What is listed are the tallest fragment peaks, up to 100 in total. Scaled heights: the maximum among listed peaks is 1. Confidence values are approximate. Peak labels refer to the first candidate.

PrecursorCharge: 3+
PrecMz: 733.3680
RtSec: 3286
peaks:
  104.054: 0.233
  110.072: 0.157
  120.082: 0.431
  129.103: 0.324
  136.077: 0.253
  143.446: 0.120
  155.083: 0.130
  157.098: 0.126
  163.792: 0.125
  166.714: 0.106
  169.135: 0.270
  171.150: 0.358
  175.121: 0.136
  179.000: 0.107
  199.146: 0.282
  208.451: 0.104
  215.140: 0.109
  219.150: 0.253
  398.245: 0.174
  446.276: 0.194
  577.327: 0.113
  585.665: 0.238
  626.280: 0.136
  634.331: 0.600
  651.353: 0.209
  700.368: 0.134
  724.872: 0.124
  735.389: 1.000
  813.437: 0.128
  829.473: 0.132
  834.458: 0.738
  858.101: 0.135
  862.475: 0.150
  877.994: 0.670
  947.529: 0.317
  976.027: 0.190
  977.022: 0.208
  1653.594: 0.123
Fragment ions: 175.121 is y1; 446.276 is y4; 735.389 is y7; 834.458 is y8; 199.146 is b2; 171.150 is a2; 215.140 is internal TL; 104.054 is imm(M)
Proposed sequence: VVTMMDDMLNTLVTGMGITR
Estimated probability: 0.90
Mass error: +9.4 ppm
Bonds covered: 5 of 19
Measured neutral mass: 2197.082 Da
Stretches of unproven order: T3-L12, T14-M16, G17-T19

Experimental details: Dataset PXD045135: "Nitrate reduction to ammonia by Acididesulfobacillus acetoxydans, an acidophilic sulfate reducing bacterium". Source species: Acididesulfobacillus acetoxydans. Proteolysis: trypsin. Instrument: Orbitrap Exploris 480; fragmentation: HCD.